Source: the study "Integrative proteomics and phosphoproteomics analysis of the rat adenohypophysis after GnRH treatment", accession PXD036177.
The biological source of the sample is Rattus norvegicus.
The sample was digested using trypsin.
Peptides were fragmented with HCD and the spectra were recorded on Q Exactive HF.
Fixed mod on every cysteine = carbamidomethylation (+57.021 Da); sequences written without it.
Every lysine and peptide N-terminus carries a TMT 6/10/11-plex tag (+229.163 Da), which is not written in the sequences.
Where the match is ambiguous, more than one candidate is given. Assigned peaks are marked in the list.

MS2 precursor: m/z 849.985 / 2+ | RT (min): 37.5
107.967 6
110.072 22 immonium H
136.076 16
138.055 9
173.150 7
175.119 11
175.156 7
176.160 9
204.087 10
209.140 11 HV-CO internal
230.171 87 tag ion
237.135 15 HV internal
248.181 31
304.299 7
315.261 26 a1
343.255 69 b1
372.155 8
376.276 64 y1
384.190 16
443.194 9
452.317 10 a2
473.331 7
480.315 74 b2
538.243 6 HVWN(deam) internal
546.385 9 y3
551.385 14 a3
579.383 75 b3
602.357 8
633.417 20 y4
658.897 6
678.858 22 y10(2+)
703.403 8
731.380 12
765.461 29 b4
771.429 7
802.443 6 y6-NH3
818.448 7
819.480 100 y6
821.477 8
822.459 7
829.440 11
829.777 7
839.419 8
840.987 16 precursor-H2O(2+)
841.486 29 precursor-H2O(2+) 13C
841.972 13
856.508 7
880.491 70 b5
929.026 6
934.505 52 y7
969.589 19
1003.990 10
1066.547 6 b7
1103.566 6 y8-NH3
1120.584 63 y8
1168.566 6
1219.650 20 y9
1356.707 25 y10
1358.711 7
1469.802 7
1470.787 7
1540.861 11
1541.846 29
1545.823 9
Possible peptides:
1. IHVWN(deam)GESGIK (confidence 99%)
Calculated monoisotopic mass: 1697.9507 Da; Explained intensity: 72%; Bond coverage: 8 of 10; Measured neutral mass: 1697.955 Da